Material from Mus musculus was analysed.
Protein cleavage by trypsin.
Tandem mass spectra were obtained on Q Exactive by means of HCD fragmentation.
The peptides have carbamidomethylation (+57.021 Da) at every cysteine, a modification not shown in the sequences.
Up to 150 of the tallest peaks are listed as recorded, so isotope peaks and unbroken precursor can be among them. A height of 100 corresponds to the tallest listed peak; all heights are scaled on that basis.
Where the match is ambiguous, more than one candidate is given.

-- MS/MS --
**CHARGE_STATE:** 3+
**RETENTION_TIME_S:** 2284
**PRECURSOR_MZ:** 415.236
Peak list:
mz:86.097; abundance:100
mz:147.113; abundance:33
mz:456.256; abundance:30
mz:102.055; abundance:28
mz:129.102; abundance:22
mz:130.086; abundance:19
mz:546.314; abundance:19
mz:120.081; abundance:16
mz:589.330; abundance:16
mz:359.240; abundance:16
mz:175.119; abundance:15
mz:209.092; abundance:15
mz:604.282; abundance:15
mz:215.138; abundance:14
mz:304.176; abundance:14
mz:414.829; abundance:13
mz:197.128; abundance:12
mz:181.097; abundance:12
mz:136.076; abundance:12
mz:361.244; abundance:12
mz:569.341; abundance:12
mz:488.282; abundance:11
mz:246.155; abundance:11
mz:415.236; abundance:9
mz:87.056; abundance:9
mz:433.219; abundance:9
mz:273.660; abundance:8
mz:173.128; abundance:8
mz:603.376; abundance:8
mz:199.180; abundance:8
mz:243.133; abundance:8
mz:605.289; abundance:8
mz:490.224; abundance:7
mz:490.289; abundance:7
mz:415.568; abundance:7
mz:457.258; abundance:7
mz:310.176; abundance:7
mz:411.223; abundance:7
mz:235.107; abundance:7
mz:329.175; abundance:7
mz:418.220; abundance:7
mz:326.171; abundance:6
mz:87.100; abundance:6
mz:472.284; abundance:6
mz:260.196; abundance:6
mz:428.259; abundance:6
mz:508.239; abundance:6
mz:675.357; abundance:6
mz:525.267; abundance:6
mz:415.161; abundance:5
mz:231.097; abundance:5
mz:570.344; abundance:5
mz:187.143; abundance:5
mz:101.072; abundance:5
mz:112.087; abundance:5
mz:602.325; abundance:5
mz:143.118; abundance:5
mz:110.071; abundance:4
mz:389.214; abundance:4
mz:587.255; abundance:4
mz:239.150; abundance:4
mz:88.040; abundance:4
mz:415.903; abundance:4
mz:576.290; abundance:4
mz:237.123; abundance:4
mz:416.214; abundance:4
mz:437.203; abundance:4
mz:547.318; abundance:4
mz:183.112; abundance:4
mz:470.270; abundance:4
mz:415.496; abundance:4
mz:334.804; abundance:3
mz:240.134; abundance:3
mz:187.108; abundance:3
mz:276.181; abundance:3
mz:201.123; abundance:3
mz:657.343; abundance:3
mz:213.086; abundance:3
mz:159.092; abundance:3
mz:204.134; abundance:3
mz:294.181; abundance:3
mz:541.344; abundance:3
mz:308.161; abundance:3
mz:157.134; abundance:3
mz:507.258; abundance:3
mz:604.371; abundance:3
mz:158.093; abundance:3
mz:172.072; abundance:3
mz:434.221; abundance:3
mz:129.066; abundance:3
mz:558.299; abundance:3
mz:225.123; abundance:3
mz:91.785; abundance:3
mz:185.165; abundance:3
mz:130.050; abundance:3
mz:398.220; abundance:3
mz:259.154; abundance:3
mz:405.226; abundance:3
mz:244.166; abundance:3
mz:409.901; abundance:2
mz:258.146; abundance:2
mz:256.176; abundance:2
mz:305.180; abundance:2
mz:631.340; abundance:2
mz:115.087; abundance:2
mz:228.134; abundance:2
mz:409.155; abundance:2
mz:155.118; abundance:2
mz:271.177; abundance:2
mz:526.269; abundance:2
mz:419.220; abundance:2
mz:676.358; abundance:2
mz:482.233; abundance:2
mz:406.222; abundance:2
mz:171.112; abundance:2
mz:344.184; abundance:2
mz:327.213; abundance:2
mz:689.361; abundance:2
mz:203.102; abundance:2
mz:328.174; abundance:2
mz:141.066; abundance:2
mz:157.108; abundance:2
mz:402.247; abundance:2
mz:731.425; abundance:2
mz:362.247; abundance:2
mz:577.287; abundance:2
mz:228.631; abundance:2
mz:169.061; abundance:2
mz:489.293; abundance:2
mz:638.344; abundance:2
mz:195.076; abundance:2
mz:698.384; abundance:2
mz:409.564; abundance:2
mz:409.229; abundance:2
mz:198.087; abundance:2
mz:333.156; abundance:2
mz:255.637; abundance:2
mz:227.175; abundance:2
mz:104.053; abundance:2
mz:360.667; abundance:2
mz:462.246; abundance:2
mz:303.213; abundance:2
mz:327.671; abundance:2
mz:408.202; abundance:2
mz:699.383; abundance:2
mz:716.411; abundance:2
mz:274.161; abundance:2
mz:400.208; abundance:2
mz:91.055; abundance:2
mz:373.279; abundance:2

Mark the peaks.
147.113: y1 +K
303.213: y2 +R
489.293: y3 +W
546.314: y4 +G
273.660: y4^2
675.357: y5 +E
256.176: b2 +VR
327.213: b3 +A
456.256: b4 +E
228.631: b4^2
569.341: b5 +L
698.384: b6 +E
129.102: y1-H2O
130.086: y1-NH3
657.343: y5-H2O
329.175: y5-H2O^2
239.150: b2-NH3
120.081: b2-NH3^2
428.259: a4
541.344: a5
409.229: parent-H2O^3
415.236: parent^3
400.208: internal GWR
470.270: internal RAEL
86.097: imm L/I
102.055: imm E
112.087: imm R-NH3
159.092: imm W
87.100: imm L/I iso1
274.161: y4^2 iso1
409.564: parent-H2O^3 iso1
409.901: parent-H2O^3 iso2
415.568: parent^3 iso1
415.903: parent^3 iso2
457.258: b4 iso1
547.318: y4 iso1
570.344: b5 iso1
676.358: y5 iso1

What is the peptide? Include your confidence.
1. VRAELEGWRK 99%

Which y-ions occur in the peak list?
y1, y2, y3, y4 and y5.

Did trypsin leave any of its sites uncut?
2 left uncut: after R2 and R9.

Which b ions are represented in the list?
b2, b3, b4, b5 and b6.

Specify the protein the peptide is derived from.
Sarcolemmal membrane-associated protein (Slmap, Q3URD3), residues 629 to 638.